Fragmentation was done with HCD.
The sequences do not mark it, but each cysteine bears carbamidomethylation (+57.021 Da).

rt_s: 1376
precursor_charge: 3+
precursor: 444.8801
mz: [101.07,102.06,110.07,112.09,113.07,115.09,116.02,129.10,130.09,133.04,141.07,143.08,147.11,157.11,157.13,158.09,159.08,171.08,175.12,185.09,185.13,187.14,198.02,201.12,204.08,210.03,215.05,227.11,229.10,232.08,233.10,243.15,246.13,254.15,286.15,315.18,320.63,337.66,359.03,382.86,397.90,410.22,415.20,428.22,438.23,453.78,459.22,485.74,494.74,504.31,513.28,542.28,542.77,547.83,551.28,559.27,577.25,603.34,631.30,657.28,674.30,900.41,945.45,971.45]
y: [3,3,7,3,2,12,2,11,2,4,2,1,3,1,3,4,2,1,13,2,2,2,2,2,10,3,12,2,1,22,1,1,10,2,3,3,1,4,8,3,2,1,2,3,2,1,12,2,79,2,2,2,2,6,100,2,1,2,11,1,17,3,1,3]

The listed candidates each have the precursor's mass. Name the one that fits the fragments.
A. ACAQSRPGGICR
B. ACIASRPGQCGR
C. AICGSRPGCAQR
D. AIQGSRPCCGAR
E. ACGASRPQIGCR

Candidate B, ACIASRPGQCGR.

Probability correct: 99%
Assigned peaks: 101.07 (imm(Q)) | 112.09 (imm(R-NH3)) | 133.04 (imm(C(cam))) | 141.07 (int(AS-H2O)) | 157.11 (y1-H2O) | 157.13 (int(IA-CO)) | 158.09 (y1-NH3) | 159.08 (int(AS)) | 175.12 (y1) | 185.13 (int(IA)) | 204.08 (a2) | 232.08 (b2) | 315.18 (int(ASR)) | 337.66 (y6 2+) | 459.22 (y8 2+) | 485.74 (y9-H2O 2+) | 494.74 (y9 2+) | 542.28 (y10-H2O 2+) | 542.77 (y10-NH3 2+) | 551.28 (y10 2+) | 577.25 (y5) | 631.30 (y11 2+) | 657.28 (y6-NH3) | 674.30 (y6) | 900.41 (y8-NH3) | 971.45 (y9-NH3)